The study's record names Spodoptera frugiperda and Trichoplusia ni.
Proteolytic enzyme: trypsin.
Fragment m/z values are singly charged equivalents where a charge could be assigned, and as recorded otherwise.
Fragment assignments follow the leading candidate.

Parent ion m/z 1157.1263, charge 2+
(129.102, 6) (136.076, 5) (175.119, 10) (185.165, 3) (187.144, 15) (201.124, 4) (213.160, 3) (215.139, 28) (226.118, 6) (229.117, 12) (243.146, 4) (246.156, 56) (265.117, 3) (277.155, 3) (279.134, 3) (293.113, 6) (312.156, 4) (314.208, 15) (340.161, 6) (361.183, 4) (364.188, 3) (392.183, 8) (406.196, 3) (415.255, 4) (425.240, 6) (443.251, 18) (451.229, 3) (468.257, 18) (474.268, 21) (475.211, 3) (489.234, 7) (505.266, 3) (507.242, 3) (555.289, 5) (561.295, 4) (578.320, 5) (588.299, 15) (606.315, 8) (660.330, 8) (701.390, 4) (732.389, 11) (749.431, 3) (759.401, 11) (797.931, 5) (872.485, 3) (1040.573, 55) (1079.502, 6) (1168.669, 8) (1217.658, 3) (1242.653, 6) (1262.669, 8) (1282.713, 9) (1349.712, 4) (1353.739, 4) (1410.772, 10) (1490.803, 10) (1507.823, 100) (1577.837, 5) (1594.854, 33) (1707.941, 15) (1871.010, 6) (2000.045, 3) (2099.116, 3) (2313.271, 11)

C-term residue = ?
Arginine (R).

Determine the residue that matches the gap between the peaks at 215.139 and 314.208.
The match is valine (V): gap 99.069, residue mass 99.068.

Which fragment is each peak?
y1 at 175.119, y2 at 246.156, y3 at 361.183, y4 at 474.268, y6 at 660.330, y7 at 759.401, y8 at 872.485, y10 at 1040.573, y11 at 1168.669, y12 at 1282.713, y13 at 1353.739, y14 at 1410.772, y15 at 1507.823, y16 at 1594.854, y16++ at 797.931, y17 at 1707.941, y18 at 1871.010, y19 at 2000.045, y20 at 2099.116, b2 at 215.139, b3 at 314.208, b4 at 443.251, b5 at 606.315, y15-NH3 at 1490.803, y16-NH3 at 1577.837, b4-H2O at 425.240, b5-H2O at 588.299, b6-H2O at 701.390, a2 at 187.144, a4 at 415.255, a5 at 578.320, internal-LV-CO at 185.165, internal-LS at 201.124, internal-LV at 213.160, internal-PGA at 226.118, internal-VE at 229.117, internal-NK at 243.146, internal-EY-CO at 265.117, internal-YL at 277.155, internal-EY at 293.113, internal-PGAN at 340.161, internal-YLS at 364.188, internal-VEY at 392.183, internal-EYL at 406.196, internal-PGANK at 468.257, internal-LVEY at 505.266, imm. Y at 136.076

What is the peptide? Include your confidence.
TLVEYLSPGANKPAIVADIDAR
Reliability: 99%